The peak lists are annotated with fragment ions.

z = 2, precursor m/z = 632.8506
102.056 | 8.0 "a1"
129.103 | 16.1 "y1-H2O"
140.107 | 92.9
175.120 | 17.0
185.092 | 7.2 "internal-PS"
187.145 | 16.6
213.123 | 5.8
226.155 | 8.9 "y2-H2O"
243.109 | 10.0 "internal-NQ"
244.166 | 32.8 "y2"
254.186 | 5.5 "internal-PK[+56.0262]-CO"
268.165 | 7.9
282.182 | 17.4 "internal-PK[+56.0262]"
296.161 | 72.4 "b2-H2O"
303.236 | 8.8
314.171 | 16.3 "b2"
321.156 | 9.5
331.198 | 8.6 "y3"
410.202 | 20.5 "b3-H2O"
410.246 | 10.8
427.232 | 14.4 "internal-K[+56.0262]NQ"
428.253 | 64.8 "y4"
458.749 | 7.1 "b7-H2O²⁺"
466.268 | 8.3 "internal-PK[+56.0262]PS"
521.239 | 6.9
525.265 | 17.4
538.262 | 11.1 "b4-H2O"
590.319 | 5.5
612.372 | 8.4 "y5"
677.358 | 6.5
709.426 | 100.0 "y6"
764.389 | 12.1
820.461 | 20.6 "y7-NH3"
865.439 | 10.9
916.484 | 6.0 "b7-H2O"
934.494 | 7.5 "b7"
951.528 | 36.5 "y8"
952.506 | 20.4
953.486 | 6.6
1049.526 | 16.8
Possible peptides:
- EK[+56.0262]NQPK[+56.0262]PSPK (0.90)
Modified residues: propionylation on K2 and propionylation on K6
Precursor mass error: +3.4 ppm
Intensity explained: 65%
Bond coverage: 6 of 9
Protein match: Alpha-2-macroglobulin receptor-associated protein (LRPAP1, P30533)

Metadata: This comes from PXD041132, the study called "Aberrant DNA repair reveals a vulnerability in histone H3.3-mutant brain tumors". The specimen is from Homo sapiens. The sample: strain: U2OS; material: cells (histone gel bands from total extract). Protein cleavage by trypsin. Peptides were fragmented with HCD and the spectra were recorded on Q Exactive HF.